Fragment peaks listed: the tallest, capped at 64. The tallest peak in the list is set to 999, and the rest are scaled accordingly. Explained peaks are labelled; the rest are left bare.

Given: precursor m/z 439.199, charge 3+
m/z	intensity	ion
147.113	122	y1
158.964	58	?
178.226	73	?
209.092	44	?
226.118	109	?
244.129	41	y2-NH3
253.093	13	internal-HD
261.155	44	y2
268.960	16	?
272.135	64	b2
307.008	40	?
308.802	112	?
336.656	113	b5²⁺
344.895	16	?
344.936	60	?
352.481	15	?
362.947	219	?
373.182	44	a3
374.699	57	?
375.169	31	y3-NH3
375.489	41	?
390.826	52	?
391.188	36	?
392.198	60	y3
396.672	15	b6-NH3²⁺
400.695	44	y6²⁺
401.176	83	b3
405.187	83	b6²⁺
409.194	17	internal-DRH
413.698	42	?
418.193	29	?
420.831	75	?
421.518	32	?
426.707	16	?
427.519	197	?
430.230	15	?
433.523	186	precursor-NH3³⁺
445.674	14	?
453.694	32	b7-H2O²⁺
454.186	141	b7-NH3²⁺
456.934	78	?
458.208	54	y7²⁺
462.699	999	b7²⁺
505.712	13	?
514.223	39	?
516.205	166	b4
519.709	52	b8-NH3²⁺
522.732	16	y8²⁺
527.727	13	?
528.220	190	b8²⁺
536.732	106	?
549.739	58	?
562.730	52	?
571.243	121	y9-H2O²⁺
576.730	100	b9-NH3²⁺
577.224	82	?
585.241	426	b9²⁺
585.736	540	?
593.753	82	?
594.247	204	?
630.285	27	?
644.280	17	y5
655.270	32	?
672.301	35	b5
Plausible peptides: {"RDEDRHDMNK": "confident"}
Modified residues: none
Theoretical neutral mass: 1314.5735 Da
Matched intensity: 55%
Bond coverage: 8 of 9
Protein match: U5 small nuclear ribonucleoprotein 200 kDa helicase (Snrnp200, Q6P4T2)
Protein positions: 74-83
Taxon: Mus musculus

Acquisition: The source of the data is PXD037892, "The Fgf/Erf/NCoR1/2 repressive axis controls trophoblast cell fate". The sample comes from Mus musculus. Conditions of this sample: strain: TSGFP trophoblast stem cell line; material: trophoblast stem cells; genotype: Tbl1x-3xFlag overexpression; treatment: PD0325901; dose: 3 µM; extract: anti-FLAG co-immunoprecipitation of nuclear extract, on-bead digest; method: Orbitrap Fusion Lumos. The protease here was trypsin. Fragmentation technique: HCD.